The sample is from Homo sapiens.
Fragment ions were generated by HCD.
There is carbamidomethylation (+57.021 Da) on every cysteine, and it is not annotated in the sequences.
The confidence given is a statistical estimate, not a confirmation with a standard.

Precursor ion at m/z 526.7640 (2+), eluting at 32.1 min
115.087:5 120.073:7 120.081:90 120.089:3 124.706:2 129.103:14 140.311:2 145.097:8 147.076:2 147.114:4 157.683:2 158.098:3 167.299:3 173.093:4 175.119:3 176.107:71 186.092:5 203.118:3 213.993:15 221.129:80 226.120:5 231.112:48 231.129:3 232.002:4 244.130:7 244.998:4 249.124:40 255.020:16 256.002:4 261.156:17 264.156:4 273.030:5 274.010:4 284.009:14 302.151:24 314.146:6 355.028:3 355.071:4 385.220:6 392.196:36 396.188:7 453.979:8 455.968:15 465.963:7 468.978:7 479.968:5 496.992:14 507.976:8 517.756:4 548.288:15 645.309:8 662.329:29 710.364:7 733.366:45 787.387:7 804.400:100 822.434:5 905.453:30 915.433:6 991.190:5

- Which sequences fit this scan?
  * FTAANGVMNK	99%

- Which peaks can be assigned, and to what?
  m/z 120.081: imm(F)
m/z 129.103: y1-18
m/z 145.097: internal TA-28
m/z 147.114: y1
m/z 173.093: internal TA
m/z 221.129: a2
m/z 231.112: b2-18
m/z 244.130: y2-17
m/z 249.124: b2
m/z 261.156: y2
m/z 302.151: b3-18
m/z 314.146: internal AANG
m/z 392.196: y3
m/z 517.756: parent-18(2+)
m/z 548.288: y5
m/z 645.309: y6-17
m/z 662.329: y6
m/z 733.366: y7
m/z 804.400: y8
m/z 905.453: y9

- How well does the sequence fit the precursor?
  We calculate m/z 526.7633, so the error is +1.3 ppm.